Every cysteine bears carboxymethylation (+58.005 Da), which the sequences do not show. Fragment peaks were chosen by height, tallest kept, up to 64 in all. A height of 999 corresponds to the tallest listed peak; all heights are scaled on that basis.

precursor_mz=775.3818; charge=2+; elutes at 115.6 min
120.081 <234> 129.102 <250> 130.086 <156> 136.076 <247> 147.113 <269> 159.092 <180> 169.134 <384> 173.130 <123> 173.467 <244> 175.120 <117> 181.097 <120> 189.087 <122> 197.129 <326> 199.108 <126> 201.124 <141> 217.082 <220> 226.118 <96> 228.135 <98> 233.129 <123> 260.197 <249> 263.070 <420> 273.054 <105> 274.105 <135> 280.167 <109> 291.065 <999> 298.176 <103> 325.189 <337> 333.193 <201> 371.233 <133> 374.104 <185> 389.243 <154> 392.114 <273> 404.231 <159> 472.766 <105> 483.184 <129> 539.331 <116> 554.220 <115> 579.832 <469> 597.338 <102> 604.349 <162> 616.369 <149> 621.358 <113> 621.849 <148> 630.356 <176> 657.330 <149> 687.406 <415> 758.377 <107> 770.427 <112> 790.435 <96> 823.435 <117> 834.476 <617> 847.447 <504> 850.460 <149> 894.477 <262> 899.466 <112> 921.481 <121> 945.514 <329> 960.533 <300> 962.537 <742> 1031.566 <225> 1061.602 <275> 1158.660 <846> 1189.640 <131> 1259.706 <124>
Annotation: 147.113 is y1 +K, 260.197 is y2 +L, 389.243 is y3 +E, 616.369 is y5 +NI, 687.406 is y6 +A, 834.476 is y7 +F, 962.537 is y8 +Q, 1061.602 is y9 +V, 1158.660 is y10 +P, 579.832 is y10 2+, 1259.706 is y11 +T, 630.356 is y11 2+, 291.065 is b2 +CE, 392.114 is b3 +T, 129.102 is y1-H2O, 130.086 is y1-NH3, 371.233 is y3-H2O, 945.514 is y8-NH3, 472.766 is y8-H2O 2+, 621.849 is y11-NH3 2+, 273.054 is b2-H2O, 374.104 is b3-H2O, 263.070 is a2, 169.134 is internal PV-CO, 181.097 is internal TP-H2O, 197.129 is internal PV, 199.108 is internal TP, 228.135 is internal VQ, 280.167 is internal TPV-H2O, 298.176 is internal TPV, 325.189 is internal PVQ, 120.081 is imm(F)
Sequence: CETPVQFANIELK [firm]
Modified residues: only the fixed ones
Formula: C68H108N16O23S
Theoretical neutral mass: 1548.7494 Da
Share of listed intensity explained: 64%
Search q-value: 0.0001
From protein: SLIT and NTRK-like protein 4 (SLITRK4, Q8IW52)
Position in protein: 560-572
Species: Homo sapiens
Residues the ladder does not order: C1-E2, N9-I10

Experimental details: Source species: Homo sapiens. Experimental condition: material: immortalized podocytes, streptavidin pulldown; treatment: BioID bait Rac1; genotype: nucleotide-free mutant. Proteolytic enzyme: trypsin. The instrument used was Orbitrap Fusion.